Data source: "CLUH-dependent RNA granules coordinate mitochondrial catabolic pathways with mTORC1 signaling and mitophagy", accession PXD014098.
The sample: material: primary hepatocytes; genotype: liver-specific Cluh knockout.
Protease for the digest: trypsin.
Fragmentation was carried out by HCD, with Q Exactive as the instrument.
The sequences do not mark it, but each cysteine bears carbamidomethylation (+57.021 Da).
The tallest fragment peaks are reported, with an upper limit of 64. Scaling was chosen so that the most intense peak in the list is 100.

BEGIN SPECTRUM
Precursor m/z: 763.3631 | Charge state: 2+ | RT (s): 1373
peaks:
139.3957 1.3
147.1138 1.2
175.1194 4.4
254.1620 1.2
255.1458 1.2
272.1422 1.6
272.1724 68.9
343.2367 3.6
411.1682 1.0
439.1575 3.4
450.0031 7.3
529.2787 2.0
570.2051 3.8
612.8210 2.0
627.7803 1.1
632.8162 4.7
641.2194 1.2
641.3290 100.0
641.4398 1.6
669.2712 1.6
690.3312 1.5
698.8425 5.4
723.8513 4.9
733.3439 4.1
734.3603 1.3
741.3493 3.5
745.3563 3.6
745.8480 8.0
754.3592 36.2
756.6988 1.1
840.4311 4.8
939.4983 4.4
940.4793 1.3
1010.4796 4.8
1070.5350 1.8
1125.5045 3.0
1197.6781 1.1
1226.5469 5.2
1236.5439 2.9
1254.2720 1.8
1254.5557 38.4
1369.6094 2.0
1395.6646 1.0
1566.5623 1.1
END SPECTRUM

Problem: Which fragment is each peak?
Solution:
  175.1194 y1
  272.1724 y2
  529.2787 y4
  612.8210 y10++
  641.3290 y11++
  698.8425 y12++
  439.1575 b4
  570.2051 b5
  669.2712 b6
  1125.5045 b10
  1254.5557 b11
  627.7803 b11++
  254.1620 y2-H2O
  255.1458 y2-NH3
  840.4311 y7-NH3
  939.4983 y8-NH3
  1070.5350 y9-NH3
  632.8162 y11-NH3++
  690.3312 y12-NH3++
  1236.5439 b11-H2O
  754.3592 p-H2O++

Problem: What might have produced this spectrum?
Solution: EDGHMVTARQEPR (confident, 99%)

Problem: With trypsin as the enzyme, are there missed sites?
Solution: After R9; 1 in total.